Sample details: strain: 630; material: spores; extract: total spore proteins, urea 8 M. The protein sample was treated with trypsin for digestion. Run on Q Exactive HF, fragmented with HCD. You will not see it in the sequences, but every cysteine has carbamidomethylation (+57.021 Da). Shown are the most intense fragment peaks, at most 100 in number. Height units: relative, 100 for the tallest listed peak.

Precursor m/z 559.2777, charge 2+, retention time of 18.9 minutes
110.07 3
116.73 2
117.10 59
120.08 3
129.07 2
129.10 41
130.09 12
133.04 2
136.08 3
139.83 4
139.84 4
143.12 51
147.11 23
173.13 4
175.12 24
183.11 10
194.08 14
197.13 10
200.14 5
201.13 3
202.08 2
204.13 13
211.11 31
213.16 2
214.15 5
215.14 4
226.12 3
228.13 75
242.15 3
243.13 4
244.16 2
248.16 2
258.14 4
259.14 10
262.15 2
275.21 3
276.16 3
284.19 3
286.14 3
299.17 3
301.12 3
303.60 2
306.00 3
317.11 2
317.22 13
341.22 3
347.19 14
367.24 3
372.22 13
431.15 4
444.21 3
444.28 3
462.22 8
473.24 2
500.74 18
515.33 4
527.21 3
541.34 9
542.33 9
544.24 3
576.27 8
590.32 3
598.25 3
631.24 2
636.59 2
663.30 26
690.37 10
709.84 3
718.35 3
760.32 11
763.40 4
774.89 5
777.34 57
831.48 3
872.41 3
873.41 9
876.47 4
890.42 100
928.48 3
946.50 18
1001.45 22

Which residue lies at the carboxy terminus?
K, lysine.

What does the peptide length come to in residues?
Number of residues: 10.

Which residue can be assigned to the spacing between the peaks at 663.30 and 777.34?
The spacing of 114.04 matches asparagine (N), whose residue mass is 114.04.

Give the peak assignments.
y1-H2O = 129.10; y1-NH3 = 130.09; y1 = 147.11; a2 = 200.14; internal NS = 202.08; b2-NH3 = 211.11; internal QI-CO = 214.15; b2 = 228.13; internal QI = 242.15; y2-H2O = 258.14; y2 = 276.16; internal NDA = 301.12; internal SND = 317.11; b3 = 341.22; y3 = 347.19; internal NSND = 431.15; y4-H2O = 444.21; y4 = 462.22; y9-H2O^2 = 500.74; y5 = 576.27; y6 = 663.30; y7-NH3 = 760.32; y7 = 777.34; y8-H2O = 872.41; y8 = 890.42; y9-NH3 = 1001.45

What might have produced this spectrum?
VQINSNDAEK (almost certain)

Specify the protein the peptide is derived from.
Formate dehydrogenase-H (Selenocysteine) (fdhF, Q180G2), residues 608 to 617.

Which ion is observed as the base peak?
For m/z 890.42, the assignment is y8: the last 8 residues (INSNDAEK), charge 1+.

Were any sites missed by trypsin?
None present.